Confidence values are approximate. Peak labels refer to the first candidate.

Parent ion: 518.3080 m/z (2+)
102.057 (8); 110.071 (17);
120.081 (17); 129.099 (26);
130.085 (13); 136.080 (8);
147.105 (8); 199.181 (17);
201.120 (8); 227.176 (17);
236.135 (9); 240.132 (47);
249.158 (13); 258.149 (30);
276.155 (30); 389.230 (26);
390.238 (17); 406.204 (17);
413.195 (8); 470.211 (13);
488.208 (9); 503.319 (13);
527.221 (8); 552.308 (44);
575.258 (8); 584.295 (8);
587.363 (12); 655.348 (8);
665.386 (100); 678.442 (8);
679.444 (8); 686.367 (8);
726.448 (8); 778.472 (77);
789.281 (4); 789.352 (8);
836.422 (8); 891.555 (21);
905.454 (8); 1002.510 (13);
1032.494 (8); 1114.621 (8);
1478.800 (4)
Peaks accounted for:
665.39 → y5+
778.47 → y6+
240.13 → b3-H2O+
552.31 → y4+
258.15 → b3+
276.16 → y2+
891.56 → y7+
199.18 → int LI-CO
227.18 → int LI
390.24 → int ILY
130.09 → y1-NH3+
102.06 → Imm-E
Proposed sequence: GSLILYLEK (almost certain, 99%)
Modified residues: none; Molecular formula: C49H82N10O14; Monoisotopic mass: 1034.6012 Da; Mass error: +0.2 ppm; Share of listed intensity explained: 56%; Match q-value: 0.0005

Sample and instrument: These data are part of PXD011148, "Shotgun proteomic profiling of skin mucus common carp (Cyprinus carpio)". The sample was obtained from Cyprinus carpio. Recorded for this sample: material: skin mucus; treatment: Ichthyophthirius multifiliis exposure by cohabitation; time: 1 day post-exposure; group: exposed 1 day. The protease used was trypsin. Mass spectrometer used: TripleTOF 5600.